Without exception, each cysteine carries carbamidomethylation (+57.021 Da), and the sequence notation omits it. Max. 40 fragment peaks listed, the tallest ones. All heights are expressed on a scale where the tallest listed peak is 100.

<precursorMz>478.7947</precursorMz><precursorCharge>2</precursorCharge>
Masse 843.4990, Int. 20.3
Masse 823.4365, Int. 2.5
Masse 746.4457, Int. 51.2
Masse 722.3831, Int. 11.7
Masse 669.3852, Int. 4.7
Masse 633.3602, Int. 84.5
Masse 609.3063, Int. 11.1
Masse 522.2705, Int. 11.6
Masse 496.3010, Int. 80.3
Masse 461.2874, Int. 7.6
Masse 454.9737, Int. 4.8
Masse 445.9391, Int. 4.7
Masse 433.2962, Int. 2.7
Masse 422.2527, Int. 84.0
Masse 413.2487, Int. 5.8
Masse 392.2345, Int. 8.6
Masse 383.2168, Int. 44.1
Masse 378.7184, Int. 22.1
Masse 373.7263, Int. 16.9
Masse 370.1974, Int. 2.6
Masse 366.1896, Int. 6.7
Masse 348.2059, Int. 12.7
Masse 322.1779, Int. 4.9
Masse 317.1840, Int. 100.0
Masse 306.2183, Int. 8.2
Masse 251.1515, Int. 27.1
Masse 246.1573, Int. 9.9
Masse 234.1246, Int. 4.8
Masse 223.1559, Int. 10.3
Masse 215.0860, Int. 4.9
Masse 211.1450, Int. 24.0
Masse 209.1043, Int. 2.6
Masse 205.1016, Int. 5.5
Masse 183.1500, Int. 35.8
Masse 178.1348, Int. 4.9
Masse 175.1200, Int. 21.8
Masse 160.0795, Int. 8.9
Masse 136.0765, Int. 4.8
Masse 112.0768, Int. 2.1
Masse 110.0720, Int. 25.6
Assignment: IPLHLHAR
Match confidence: 99%
Molecular formula: C44H73N15O9
Error: +3.4 ppm
Matched intensity: 84%
Stretches of unproven order: none
Assigned peaks: imm. H at 110.07, y1 at 175.12, a2 at 183.15, internal HA at 209.10, b2 at 211.15, internal LH-CO at 223.16, y2 at 246.16, internal LH at 251.15, b3-H2O at 306.22, y5(2+) at 317.18, internal PLH at 348.21, y3-NH3 at 366.19, y6(2+) at 373.73, y3 at 383.22, y7(2+) at 422.25, a4 at 433.30, b4 at 461.29, y4 at 496.30, y5 at 633.36, internal PLHLHA at 669.39, y6 at 746.45, y7 at 843.50
Likely co-fragmented peptide: MTLSPSYR [z=2] - y4 at 522.27, y5 at 609.31, y6 at 722.38, y7 at 823.44

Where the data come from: Sample from Homo sapiens. Fragmentation method: HCD.